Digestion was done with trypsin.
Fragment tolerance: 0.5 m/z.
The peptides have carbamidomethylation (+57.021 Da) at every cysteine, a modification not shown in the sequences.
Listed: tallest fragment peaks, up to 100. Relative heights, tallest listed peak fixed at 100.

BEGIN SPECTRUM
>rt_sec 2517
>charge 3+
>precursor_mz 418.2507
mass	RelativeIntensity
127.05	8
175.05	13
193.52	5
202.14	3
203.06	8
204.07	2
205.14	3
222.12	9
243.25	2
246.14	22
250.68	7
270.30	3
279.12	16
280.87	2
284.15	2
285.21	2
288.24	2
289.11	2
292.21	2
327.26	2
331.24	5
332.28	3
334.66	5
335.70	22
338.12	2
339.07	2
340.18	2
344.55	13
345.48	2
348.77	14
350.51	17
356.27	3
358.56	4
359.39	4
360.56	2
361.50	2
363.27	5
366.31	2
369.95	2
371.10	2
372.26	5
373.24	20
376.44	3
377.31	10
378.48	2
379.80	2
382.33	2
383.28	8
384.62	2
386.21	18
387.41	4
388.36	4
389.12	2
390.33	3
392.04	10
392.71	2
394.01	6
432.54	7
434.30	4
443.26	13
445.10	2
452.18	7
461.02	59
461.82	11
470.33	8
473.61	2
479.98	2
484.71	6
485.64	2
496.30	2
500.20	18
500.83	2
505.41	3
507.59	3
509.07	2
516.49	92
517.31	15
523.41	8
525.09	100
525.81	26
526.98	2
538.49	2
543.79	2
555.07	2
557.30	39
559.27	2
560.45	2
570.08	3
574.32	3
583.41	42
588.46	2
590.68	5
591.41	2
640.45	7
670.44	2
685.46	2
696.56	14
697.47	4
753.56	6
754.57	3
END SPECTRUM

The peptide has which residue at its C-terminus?
Arginine, R.

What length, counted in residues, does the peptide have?
It contains 12 residues.

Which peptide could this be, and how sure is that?
DKIIILGGGPNR
Probability: 99%

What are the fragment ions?
583.41 = b5; 557.30 = y6; 335.70 = y7^2+; 500.20 = y5; 386.21 = y3; 279.12 = y6^2+; 348.77 = b6^2+; 696.56 = b6; 443.26 = y4; 175.05 = y1; 377.31 = b7^2+; 392.04 = y8^2+; 222.12 = y4^2+; 470.33 = b4; 753.56 = b7; 697.47 = b6 isotope; 387.41 = y3 isotope; 754.57 = b7 isotope; 670.44 = y7; 289.11 = y2

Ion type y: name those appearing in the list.
y1, y2, y3, y4, y5, y6, y7 and y8.

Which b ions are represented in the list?
b4, b5, b6 and b7.

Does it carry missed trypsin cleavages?
Cleavage did not occur after K2; the total is 1.

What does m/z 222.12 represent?
m/z 222.12 = y4^2+; the last 4 residues (GPNR), charge 2+.